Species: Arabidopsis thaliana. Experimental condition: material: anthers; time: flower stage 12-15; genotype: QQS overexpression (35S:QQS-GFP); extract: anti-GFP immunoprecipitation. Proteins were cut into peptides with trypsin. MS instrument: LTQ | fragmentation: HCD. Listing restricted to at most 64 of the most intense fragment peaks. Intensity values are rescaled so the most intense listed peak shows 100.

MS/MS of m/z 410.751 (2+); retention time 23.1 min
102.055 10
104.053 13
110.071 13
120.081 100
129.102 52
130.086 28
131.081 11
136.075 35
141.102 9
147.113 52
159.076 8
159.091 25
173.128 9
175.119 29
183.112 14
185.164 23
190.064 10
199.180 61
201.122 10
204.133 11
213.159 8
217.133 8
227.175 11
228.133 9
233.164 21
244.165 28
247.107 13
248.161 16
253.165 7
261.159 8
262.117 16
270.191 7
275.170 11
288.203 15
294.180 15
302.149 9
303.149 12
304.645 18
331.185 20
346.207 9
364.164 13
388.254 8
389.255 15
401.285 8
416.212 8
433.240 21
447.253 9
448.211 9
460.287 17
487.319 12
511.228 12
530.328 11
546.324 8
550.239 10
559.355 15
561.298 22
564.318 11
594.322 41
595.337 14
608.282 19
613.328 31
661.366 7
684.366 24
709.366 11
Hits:
- LIFTAAGK (confident)
PTMs: none
Chemical formula: C39H65N9O10
Bonds covered: 6 of 7
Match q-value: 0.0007
Neutral mass: 819.487 Da
Stretches of unproven order: none
Fragment annotation:
- imm(F), 120.08
- a2, 199.18
- y1-18, 129.10
- y1, 147.11
- y6, 594.32
- y1-17, 130.09
- int IFTA, 433.24
- b2, 227.18
- y2, 204.13
- y3, 275.17
- y5, 447.25
- y4, 346.21
- b5, 546.32